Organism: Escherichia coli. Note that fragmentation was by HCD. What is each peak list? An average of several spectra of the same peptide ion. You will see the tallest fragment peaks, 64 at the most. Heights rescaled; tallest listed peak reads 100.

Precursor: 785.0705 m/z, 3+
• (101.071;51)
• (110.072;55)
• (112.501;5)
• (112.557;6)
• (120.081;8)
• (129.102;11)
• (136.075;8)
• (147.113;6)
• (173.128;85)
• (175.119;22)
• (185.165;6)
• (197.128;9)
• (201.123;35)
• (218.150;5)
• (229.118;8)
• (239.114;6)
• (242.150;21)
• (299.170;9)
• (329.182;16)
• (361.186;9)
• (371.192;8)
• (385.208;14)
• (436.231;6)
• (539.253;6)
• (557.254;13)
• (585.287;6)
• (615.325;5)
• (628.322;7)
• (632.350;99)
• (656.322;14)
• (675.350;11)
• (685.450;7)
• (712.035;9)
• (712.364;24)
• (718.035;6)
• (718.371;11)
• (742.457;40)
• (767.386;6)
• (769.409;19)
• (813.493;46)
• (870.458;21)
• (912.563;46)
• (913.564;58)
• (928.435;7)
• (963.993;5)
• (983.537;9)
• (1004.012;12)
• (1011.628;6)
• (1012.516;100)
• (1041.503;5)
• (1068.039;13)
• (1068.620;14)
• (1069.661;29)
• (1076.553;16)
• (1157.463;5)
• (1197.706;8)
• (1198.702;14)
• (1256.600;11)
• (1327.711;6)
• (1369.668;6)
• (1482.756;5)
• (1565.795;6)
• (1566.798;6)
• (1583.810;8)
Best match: SIQ[Deamidated]PAMLRDDEILTHPVFNR (confidence 0.80); or SIQPAMLR[Deamidated]DDEILTHPVFNR (confidence 0.10)
From protein: Glycine dehydrogenase (decarboxylating) (gcvP, P33195)
Position in protein: 462-481
Protein's organism: Escherichia coli
Interpreted peaks (best match): y17^2+ = 1012.516; y5 = 632.350; a2 = 173.128; imm. H = 110.072; b2 = 201.123; y1 = 175.119; y7 = 870.458; y6 = 769.409; y6^2+ = 385.208; y18-H2O^2+ = 1068.039; y17-NH3^2+ = 1004.012; y18^3+ = 718.371; y17^3+ = 675.350; internal PV = 197.128; internal VFN = 361.186; y8 = 983.537; imm. F = 120.081; internal TH = 239.114; y3 = 436.231; y16^2+ = 963.993; y5-NH3 = 615.325